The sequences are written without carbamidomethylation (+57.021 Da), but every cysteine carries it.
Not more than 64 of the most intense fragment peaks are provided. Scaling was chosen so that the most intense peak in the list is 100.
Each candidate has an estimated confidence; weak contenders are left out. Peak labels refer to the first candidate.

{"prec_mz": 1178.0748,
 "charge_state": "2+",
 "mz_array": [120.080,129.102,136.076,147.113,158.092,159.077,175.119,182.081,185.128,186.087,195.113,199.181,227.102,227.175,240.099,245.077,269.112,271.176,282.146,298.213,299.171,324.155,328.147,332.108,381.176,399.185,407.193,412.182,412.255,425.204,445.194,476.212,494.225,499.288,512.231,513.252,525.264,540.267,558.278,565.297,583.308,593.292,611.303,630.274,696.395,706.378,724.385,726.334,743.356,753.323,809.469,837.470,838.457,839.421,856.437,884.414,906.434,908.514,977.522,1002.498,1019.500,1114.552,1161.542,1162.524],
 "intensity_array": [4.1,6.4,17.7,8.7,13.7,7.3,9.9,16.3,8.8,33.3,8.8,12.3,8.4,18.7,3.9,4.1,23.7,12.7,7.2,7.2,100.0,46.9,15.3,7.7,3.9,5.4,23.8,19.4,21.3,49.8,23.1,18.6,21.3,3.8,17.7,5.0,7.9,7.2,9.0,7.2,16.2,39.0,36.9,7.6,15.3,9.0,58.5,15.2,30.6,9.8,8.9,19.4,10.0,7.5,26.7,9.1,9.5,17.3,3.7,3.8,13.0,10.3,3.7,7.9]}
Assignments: 182.08 [y1 +Y] | 269.11 [y2 +S] | 186.09 [b2 +NA] | 299.17 [b3 +I] | 412.26 [b4 +L] | 499.29 [b5 +S] | 743.36 [b7 +DE] | 856.44 [b8 +I] | 1019.50 [b9 +Y] | 282.15 [b3-NH3] | 726.33 [b7-NH3] | 839.42 [b8-NH3] | 158.09 [a2] | 271.18 [a3] | 298.21 [internal AIL] | 324.16 [internal PPE] | 328.15 [internal PET] | 332.11 [internal SDE] | 425.20 [internal PPET] | 445.19 [internal LSDE] | 512.23 [internal PPETS] | 611.30 [internal PPETSV] | 136.08 [immonium Y]
ID: NAILSDEIYCPPETSVLLASY
Confidence in the match: probable, 90%
Chemical formula: C105H163N23O36S
Explained intensity: 53%
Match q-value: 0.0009
Stretches of unproven order: N1-A2, D6-E7, C10-A19

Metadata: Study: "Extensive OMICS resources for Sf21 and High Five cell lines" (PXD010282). Organisms in this study: Spodoptera frugiperda and Trichoplusia ni. The sample: strain: Sf21; material: cells; extract: tryptic peptides, high pH reversed-phase prefractionated; method: MaxQuant Andromeda peak list, HCD FTMS. Digestion enzyme: trypsin. Processing: isotope clusters collapsed and converted to charge 1; other peaks left as measured.